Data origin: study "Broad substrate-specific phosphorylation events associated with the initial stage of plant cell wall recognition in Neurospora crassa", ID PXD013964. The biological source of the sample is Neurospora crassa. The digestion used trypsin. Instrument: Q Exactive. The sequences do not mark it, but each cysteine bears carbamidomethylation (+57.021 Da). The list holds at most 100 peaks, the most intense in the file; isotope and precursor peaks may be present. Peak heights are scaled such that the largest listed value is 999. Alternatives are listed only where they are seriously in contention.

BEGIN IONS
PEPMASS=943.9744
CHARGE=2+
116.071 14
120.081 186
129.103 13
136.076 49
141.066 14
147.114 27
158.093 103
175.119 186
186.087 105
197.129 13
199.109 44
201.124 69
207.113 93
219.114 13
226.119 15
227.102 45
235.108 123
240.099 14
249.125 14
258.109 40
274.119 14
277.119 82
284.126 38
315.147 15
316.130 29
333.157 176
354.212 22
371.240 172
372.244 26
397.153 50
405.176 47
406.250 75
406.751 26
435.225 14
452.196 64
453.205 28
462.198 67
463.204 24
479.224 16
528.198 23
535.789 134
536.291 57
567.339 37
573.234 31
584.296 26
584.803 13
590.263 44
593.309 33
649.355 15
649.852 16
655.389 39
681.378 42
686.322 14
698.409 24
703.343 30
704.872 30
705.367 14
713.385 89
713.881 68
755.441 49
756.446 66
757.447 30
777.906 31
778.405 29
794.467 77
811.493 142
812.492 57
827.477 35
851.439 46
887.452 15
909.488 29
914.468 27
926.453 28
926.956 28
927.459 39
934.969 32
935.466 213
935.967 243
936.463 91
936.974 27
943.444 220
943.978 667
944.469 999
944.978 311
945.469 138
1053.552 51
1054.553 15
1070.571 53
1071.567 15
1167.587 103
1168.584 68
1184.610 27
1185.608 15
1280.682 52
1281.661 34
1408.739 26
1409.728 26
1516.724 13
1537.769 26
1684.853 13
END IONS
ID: NAFEQLNGSDLNGRPVR
Est. probability: 0.99
Mods: none
Formula: C79H127N27O27
Theoretical neutral mass: 1885.9395 Da
Error: -2.8 ppm
Intensity explained: 58%
Backbone bonds with an ion: 10 of 16
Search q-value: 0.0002
Order taken from the database: N1-A2, G8-D10, N12-R14, P15-V16
Peak annotations:
- immonium F, 120.081
- a2, 158.093
- y1, 175.119
- b2, 186.087
- PV internal, 197.129
- AF internal, 219.114
- EQ-H2O internal, 240.099
- FE-CO internal, 249.125
- EQ internal, 258.109
- FE internal, 277.119
- b3-H2O, 315.147
- b3-NH3, 316.130
- b3, 333.157
- y3-NH3, 354.212
- y3, 371.240
- y3 M+1, 372.244
- FEQ internal, 405.176
- b4, 462.198
- b4 M+1, 463.204
- y10++, 535.789
- y10++ M+1, 536.291
- y5-NH3, 567.339
- b5-NH3, 573.234
- y11-NH3++, 584.296
- y11-NH3++ M+1, 584.803
- b5, 590.263
- y12++, 649.355
- y12++ M+1, 649.852
- y6-NH3, 681.378
- b6-NH3, 686.322
- y6, 698.409
- b6, 703.343
- y13-NH3++, 704.872
- y13++, 713.385
- y13++ M+1, 713.881
- y14++, 777.906
- y14++ M+1, 778.405
- y7-NH3, 794.467
- y7, 811.493
- y7 M+1, 812.492
- y15++, 851.439
- y8-NH3, 909.488
- parent-H2O++, 934.969
- parent-NH3++, 935.466
- parent-NH3++ M+1, 935.967
- parent-NH3++ M+2, 936.463
- parent++, 943.978
- y10-NH3, 1053.552
- y10-NH3 M+1, 1054.553
- y10, 1070.571
- y10 M+1, 1071.567
- y11-NH3, 1167.587
- y11-NH3 M+1, 1168.584
- y11, 1184.610
- y11 M+1, 1185.608
- y12-NH3, 1280.682
- y13-NH3, 1408.739
- b14, 1516.724
- y14-NH3, 1537.769
- y15-NH3, 1684.853